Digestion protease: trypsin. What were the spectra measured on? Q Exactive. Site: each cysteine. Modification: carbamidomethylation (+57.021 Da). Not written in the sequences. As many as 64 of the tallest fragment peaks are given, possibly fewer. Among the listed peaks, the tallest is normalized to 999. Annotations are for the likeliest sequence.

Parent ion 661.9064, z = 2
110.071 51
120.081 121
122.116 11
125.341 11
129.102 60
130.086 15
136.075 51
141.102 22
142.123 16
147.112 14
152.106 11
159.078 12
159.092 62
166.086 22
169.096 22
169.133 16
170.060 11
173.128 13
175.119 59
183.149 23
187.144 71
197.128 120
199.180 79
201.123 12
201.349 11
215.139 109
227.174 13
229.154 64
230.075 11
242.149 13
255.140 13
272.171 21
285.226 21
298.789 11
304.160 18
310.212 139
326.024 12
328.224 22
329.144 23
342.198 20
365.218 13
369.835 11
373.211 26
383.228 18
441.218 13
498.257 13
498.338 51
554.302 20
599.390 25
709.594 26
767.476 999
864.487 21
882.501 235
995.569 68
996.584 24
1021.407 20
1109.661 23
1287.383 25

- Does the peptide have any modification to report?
  No reportable modification.

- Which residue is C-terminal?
  R, arginine.

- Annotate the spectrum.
  141.10 = internal PA-CO | 169.10 = internal PA | 175.12 = y1 | 187.14 = a2 | 197.13 = b2-H2O | 199.18 = internal LI-CO | 215.14 = b2 | 227.17 = internal LI | 272.17 = y2 | 310.21 = b3-H2O | 328.22 = b3 | 383.23 = internal PATL | 498.34 = y4 | 599.39 = y5 | 767.48 = y7 | 864.49 = y8-H2O | 882.50 = y8

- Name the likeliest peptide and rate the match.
  LTLIDPATLLPR (99%)